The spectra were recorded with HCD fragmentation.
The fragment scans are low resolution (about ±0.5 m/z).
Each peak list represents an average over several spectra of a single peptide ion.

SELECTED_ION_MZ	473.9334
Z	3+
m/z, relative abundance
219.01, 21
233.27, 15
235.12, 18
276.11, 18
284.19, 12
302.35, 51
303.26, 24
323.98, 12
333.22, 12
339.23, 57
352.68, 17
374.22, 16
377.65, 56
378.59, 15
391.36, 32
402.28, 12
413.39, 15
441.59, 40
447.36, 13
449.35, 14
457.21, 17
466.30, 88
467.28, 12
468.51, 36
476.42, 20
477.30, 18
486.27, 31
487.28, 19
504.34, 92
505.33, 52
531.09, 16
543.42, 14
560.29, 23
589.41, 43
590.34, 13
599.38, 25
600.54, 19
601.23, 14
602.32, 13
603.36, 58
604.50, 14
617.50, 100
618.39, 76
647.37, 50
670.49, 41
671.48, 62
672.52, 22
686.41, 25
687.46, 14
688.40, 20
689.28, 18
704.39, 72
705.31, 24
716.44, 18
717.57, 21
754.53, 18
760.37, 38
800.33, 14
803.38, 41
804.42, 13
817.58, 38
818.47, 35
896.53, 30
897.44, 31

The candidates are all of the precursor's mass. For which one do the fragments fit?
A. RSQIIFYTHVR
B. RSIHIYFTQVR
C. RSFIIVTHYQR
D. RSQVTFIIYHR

RSFIIVTHYQR, listed as C.

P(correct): 99%
Annotation: y(2) at 303.26 | y(3) at 466.30 | y(4) at 603.36 | y(4)^2 at 302.35 | y(5) at 704.39 | y(5)^2 at 352.68 | y(6) at 803.38 | y(6)^2 at 402.28 | b(3) at 391.36 | b(4) at 504.34 | b(5) at 617.50 | b(6) at 716.44 | b(7) at 817.58 | b(3)-NH3 at 374.22 | b(5)-H2O at 599.38 | y(3) M+1 at 467.28 | y(4) M+1 at 604.50 | y(5) M+1 at 705.31 | y(6) M+1 at 804.42